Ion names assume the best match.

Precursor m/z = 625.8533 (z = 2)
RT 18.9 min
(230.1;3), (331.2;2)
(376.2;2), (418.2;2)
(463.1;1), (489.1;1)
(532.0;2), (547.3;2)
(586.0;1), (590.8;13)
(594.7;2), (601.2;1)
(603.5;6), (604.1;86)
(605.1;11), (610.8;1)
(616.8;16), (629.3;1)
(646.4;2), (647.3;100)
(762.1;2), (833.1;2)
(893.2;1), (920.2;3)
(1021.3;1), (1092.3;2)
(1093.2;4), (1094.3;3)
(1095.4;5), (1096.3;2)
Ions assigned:
376.2	y1 +K[TMT6plex]
647.3	y4 +PSS
762.1	y5 +D
920.2	y7 +SA
418.2	b2 +[TMT6plex]-TS
604.1	b4 +AD
616.8	precursor-H2O²⁺
605.1	b4 iso1
Candidate peptides:
  [TMT6plex]-TSADPSSK[TMT6plex]: 99%
PTMs: a TMT 6/10/11-plex tag on the N-terminus and a TMT 6/10/11-plex tag on K8
Mass error: +0.1 ppm
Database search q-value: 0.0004
Protein: Zinc finger protein 512B (Zfp512b, B7ZCR6)
Position in protein: 791-798
Neutral mass: 1249.692 Da

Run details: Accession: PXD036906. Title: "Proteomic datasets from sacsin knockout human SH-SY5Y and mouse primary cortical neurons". Sample: Mus musculus. Protease for the digest: trypsin. Dissociation method: CID. The fragment scans are low resolution (about ±0.5 m/z).